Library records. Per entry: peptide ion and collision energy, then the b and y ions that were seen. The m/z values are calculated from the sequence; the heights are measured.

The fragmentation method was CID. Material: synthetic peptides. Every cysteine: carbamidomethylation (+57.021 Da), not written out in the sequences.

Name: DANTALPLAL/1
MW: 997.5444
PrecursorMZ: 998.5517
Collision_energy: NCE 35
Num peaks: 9
413.276 76 y4
473.199 4 b5
526.360 18 y5
586.283 51 b6
597.397 2 y6
683.336 3 b7
796.420 18 b8
812.488 2 y8
867.457 100 b9

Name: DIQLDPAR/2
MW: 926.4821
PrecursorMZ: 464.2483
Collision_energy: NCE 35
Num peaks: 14
175.119 2 y1
229.118 27 b2
246.156 5 y2
343.209 57 y3
350.193 100 y6^2+
357.177 53 b3
406.735 2 y7^2+
458.236 20 y4
470.261 11 b4
571.320 71 y5
585.288 18 b5
682.341 3 b6
699.378 54 y6
753.378 1 b7

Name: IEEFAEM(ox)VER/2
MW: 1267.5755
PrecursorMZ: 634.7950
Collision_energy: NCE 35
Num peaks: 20
243.134 37 b2
304.162 19 y2
372.177 26 b3
375.676 4 y6^2+
403.230 15 y3
449.210 1 y7^2+
513.732 19 y8^2+
519.245 17 b4
550.265 22 y4
578.253 8 y9^2+
590.282 20 b5
679.308 51 y5
719.325 9 b6
750.345 61 y6
866.360 8 b7
897.413 64 y7
965.428 19 b8
1026.456 100 y8
1094.471 23 b9
1155.499 5 y9

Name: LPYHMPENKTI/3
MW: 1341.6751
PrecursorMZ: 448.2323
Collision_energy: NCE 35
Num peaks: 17
211.144 3 b2
233.150 4 y2
321.657 3 b5^2+
351.195 24 y6^2+
416.715 6 y7^2+
434.705 4 b7^2+
475.287 3 y4
485.245 2 y8^2+
511.266 9 b4
555.774 12 b9^2+
566.776 23 y9^2+
604.330 3 y5
606.298 26 b10^2+
615.303 100 y10^2+
642.307 7 b5
701.383 11 y6
832.423 2 y7

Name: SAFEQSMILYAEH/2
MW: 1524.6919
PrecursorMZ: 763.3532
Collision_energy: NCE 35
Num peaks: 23
285.119 4 y2
306.145 8 b3
356.156 39 y3
435.187 10 b4
519.220 100 y4
546.263 6 y9^2+
563.246 14 b5
610.784 3 y10^2+
632.304 85 y5
650.278 22 b6
684.319 58 y11^2+
745.388 76 y6
781.319 11 b7
876.428 58 y7
894.403 39 b8
963.460 64 y8
1007.487 48 b9
1091.519 38 y9
1170.550 37 b10
1220.562 19 y10
1241.587 5 b11
1367.630 2 y11
1370.630 5 b12

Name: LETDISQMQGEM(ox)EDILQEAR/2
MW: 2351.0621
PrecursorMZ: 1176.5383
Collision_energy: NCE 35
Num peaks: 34
375.199 9 y3
459.209 2 b4
503.257 32 y4
572.293 5 b5
616.341 50 y5
659.325 5 b6
729.425 14 y6
783.350 5 y13^2+
787.383 9 b7
844.452 25 y7
847.380 7 y14^2+
890.896 5 y15^2+
918.424 30 b8
947.438 9 y16^2+
973.495 25 y8
1004.951 5 y17^2+
1046.482 41 b9
1055.475 9 y18^2+
1119.996 9 y19^2+
1120.530 32 y9
1232.546 14 b11
1249.573 11 y10
1306.594 100 y11
1379.582 7 b12
1434.653 45 y12
1508.624 7 b13
1565.693 57 y13
1623.651 9 b14
1693.752 16 y14
1736.735 27 b15
1780.784 36 y15
1849.819 11 b16
1893.868 2 y16
1977.878 11 b17

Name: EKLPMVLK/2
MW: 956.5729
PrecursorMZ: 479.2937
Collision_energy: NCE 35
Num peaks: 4
371.229 20 b3
414.772 20 y7^2+
587.359 100 y5
700.443 70 y6

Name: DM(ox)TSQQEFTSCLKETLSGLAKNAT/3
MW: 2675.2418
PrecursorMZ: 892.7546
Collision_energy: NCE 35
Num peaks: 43
263.070 4 b2
364.117 6 b3
433.241 9 y4
451.149 2 b4
488.277 2 y10^2+
504.278 7 y5
579.208 2 b5
616.846 4 y12^2+
617.362 9 y6
673.388 5 y13^2+
674.383 14 y7
707.266 6 b6
753.403 3 y14^2+
761.415 26 y8
786.837 3 b13^2+
796.919 18 y15^2+
836.309 16 b7
847.443 75 y16^2+
851.358 17 b14^2+
874.499 32 y9
901.882 2 b15^2+
920.977 10 y17^2+
958.424 13 b16^2+
975.547 7 y10
983.378 6 b8
985.499 28 y18^2+
1001.940 3 b17^2+
1030.451 5 b18^2+
1049.528 37 y19^2+
1084.425 6 b9
1086.993 5 b19^2+
1104.589 20 y11
1113.557 37 y20^2+
1122.512 6 b20^2+
1157.073 63 y21^2+
1171.457 4 b10
1186.559 7 b21^2+
1207.597 100 y22^2+
1232.684 1 y12
1243.581 8 b22^2+
1279.099 3 b23^2+
1281.115 13 y23^2+
1444.572 2 b12

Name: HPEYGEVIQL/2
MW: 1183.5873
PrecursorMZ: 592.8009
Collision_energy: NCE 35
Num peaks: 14
235.119 1 b2
260.160 25 y2
364.162 5 b3
373.245 12 y3
406.682 10 b7^2+
463.224 100 b8^2+
472.313 8 y4
527.225 72 b4
584.246 10 b5
658.377 1 y6
713.289 14 b6
812.357 73 b7
925.441 73 b8
1053.500 11 b9

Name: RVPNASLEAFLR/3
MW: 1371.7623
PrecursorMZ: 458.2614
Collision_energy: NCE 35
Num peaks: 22
175.119 12 y1
177.118 6 b3^2+
269.658 3 b5^2+
288.203 12 y2
313.174 22 b6^2+
318.179 12 y5^2+
369.716 31 b7^2+
374.721 28 y6^2+
418.237 9 y7^2+
434.238 100 b8^2+
435.271 62 y3
467.272 6 b4
469.756 66 b9^2+
506.309 72 y4
538.310 16 b5
543.291 19 b10^2+
599.833 25 b11^2+
608.838 9 y11^2+
625.342 25 b6
635.351 84 y5
738.426 12 b7
748.435 16 y6